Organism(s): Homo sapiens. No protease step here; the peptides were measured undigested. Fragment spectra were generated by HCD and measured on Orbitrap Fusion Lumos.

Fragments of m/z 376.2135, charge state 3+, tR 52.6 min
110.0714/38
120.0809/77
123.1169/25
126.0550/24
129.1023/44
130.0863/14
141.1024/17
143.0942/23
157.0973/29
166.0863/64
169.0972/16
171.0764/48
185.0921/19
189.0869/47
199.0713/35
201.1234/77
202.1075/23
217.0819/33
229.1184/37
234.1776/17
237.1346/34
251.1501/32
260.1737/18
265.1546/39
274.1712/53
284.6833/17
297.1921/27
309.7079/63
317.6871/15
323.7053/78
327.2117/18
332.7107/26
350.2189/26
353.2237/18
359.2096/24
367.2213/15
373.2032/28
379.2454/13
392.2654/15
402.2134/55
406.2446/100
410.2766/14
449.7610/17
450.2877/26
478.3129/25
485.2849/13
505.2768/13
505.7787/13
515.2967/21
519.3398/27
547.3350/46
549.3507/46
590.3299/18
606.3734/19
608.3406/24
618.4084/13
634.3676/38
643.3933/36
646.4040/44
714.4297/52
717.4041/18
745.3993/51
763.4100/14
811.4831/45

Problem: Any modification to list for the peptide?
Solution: The answer is no.

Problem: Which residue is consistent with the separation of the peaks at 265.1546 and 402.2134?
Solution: The interval measures 137.0588 and matches histidine (H), residue mass 137.0589.

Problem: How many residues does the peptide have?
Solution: Number of residues: 10.

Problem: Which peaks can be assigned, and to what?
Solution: 166.09 -> y1 +F; 265.15 -> y2 +V; 402.21 -> y3 +H; 515.30 -> y4 +I; 643.39 -> y5 +K; 714.43 -> y6 +A; 811.48 -> y7 +P; 406.24 -> y7++; 449.76 -> y8++ +S; 229.12 -> b2 +VE; 505.28 -> y9-H2O++; 201.12 -> a2; 297.19 -> int. PAK; 350.22 -> int. IHV; 379.25 -> int. KIH; 410.28 -> int. PAKI; 478.31 -> int. KIHV; 547.34 -> int. PAKIH; 646.40 -> int. PAKIHV; 110.07 -> Imm-H; 120.08 -> Imm-F; 505.78 -> y9-H2O++ 13C

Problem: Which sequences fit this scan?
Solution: VESPAKIHVF [high, 99%]

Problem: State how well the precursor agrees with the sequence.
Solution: Referenced to the computed m/z of 376.2134, the error is +0.4 ppm.

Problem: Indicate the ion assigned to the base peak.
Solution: The peak at m/z 406.2446 is the ion y7++, which here means the last 7 residues (PAKIHVF), charge 2+.

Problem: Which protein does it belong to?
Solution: Staphylococcal nuclease domain-containing protein 1 (SND1, Q7KZF4), residues 753 to 762.

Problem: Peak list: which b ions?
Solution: b2.